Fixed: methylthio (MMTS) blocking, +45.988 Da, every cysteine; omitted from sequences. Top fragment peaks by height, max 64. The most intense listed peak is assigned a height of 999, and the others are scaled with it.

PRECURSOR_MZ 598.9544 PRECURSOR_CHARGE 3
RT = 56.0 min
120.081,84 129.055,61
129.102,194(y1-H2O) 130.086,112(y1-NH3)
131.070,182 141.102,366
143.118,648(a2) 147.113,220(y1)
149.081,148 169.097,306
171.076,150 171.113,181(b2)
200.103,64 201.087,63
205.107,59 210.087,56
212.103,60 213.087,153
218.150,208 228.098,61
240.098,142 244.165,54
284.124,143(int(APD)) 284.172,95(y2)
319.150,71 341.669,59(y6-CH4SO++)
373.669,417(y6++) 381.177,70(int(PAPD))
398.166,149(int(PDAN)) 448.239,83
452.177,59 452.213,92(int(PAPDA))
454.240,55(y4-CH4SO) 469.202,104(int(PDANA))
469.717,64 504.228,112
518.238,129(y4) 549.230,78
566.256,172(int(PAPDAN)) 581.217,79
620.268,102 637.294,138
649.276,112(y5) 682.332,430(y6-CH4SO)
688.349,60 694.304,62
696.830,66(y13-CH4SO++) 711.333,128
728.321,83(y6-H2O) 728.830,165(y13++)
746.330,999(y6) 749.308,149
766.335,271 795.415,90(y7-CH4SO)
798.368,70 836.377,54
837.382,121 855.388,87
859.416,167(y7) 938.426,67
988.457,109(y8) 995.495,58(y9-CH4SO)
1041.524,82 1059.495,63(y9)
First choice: AVPAPDANAELPMSM[Oxidation]HK
Certainty: 95%
Mods: oxidation on M15 | Calculated mass: 1793.8440 Da | Error: -1.5 ppm | Backbone bonds with an ion: 10 of 16 | Precursor neutral mass: 1793.841 Da | Order taken from the database: A1-V2, P3-A4, P5-N8, S14-M15

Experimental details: Sample origin: Marchantia polymorpha. Digest: trypsin. Instrument used: Orbitrap Exploris 480. Fragmentation used: HCD.